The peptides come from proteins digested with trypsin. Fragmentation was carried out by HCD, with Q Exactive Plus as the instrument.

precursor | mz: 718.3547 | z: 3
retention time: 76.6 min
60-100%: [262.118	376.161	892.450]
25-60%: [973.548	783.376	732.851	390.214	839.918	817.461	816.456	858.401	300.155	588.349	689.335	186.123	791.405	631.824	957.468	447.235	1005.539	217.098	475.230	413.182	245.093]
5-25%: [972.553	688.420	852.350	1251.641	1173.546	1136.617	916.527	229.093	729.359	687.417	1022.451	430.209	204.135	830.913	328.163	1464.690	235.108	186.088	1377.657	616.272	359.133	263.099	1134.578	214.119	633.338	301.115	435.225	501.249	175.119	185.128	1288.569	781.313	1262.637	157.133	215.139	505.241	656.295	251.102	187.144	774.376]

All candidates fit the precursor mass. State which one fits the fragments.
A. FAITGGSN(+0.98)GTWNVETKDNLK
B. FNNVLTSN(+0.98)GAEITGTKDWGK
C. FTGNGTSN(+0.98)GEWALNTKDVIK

Option B: FNNVLTSN(+0.98)GAEITGTKDWGK. b and y ion matches: 0 for A, 19 for B and 0 for C.

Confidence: very strong
Marked peaks:
186.12  y2-H2O
187.14  int(LT-CO)
204.14  y2
214.12  int(NV)
215.14  int(LT)
229.09  int(NN)
245.09  b2-NH3
262.12  b2
328.16  int(NNV)
359.13  b3-NH3
376.16  b3
390.21  y3
430.21  int(KDW)
447.24  a4
475.23  b4
505.24  y4
631.82  y12 2+
633.34  y5
689.34  y13 2+
732.85  y14 2+
774.38  y7-NH3
783.38  y15 2+
791.41  y7
830.91  y16-H2O 2+
839.92  y16 2+
892.45  y8
1005.54  y9
1134.58  y10
1262.64  y12
1377.66  y13
1464.69  y14